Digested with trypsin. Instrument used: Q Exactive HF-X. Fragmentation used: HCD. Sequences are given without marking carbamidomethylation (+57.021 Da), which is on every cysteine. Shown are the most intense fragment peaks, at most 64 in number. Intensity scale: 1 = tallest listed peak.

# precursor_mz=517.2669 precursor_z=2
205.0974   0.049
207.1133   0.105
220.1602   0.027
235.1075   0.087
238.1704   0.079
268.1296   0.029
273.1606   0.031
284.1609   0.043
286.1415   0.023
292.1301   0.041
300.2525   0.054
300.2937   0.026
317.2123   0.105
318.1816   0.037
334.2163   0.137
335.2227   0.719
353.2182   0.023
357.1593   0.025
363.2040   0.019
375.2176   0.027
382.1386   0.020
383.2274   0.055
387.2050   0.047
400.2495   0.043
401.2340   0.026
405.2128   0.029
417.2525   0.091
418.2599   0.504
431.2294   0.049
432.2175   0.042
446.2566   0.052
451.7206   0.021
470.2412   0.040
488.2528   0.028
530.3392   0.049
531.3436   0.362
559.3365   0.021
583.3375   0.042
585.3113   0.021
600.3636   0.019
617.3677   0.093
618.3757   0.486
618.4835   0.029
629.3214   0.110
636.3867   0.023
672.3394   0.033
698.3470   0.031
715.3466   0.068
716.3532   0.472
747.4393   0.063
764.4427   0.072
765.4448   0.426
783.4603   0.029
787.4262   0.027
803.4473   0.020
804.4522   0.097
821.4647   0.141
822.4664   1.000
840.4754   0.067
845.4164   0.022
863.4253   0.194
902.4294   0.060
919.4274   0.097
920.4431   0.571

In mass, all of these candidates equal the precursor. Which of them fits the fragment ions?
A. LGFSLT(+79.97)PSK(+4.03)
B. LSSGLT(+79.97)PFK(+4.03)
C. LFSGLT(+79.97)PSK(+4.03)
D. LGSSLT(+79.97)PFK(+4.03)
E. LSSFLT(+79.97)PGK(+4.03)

LGFSLT(+79.97)PSK(+4.03), labeled A.

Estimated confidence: very high
Fragment ions: y8-H3PO4 (822.4664), y3 (335.2227), y8 (920.4431), y4-H3PO4 (418.2599), y6-H3PO4 (618.3757), y6 (716.3532), y7-H3PO4 (765.4448), y5-H3PO4 (531.3436), y7 (863.4253), y5 (629.3214), y3-H2O (317.2123), int FS-CO (207.1133), int FS (235.1075), y2 (238.1704), y8-H2O (902.4294), y7-H3PO4++ (383.2274), int GF (205.0974), b4-H2O (387.2050), y7++ (432.2175), int GFS (292.1301), b3 (318.1816), y6-H2O (698.3470), b4 (405.2128), y2-H2O (220.1602), y7-H2O (845.4164), y8-H2O++ (451.7206), int SLT(+79.97) (382.1386)